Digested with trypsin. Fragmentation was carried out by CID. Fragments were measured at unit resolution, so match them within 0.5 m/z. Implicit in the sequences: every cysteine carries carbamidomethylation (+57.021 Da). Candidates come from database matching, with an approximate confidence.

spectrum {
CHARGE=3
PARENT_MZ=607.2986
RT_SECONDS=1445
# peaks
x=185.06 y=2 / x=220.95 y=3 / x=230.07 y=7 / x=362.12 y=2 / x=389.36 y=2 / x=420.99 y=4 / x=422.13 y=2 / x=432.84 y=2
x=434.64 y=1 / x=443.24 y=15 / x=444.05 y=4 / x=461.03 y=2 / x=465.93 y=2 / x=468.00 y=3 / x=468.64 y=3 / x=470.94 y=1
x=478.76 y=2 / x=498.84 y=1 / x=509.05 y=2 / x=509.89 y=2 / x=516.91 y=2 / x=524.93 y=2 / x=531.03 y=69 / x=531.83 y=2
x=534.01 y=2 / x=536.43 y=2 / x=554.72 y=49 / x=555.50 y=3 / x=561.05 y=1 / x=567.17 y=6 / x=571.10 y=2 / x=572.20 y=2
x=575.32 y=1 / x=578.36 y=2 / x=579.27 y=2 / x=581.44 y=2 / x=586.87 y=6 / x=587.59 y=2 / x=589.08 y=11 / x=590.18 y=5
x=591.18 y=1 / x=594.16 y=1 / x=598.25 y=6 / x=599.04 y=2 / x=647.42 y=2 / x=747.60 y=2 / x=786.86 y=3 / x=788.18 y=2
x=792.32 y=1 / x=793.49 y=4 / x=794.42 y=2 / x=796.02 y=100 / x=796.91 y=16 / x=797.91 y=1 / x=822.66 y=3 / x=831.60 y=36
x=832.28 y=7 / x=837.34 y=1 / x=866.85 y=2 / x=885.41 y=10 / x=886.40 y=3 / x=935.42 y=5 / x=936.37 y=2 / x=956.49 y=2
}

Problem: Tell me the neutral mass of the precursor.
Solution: 1818.874 Da, from (m/z − 1.00728) × 3.

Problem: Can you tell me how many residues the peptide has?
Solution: Length: 18 residues.

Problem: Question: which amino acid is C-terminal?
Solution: K = lysine.

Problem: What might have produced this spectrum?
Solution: SAAPAETHVAPSEEAPQK
Confidence: confident
Alternatives: none close

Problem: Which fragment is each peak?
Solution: y(4) at 443.24, y(8) at 885.41, y(9)^2 +A at 478.76, y(12)^2 +THV at 647.42, y(15)^2 +PAE at 796.02, y(15)^3 at 531.03, y(16)^2 +A at 831.60, y(16)^3 at 554.72, b(3) +SAA at 230.07, b(9)^2 at 432.84, b(10) +A at 935.42, b(11)^2 +P at 516.91, y(4) 13C at 444.05, y(8) 13C at 886.40, b(10) 13C at 936.37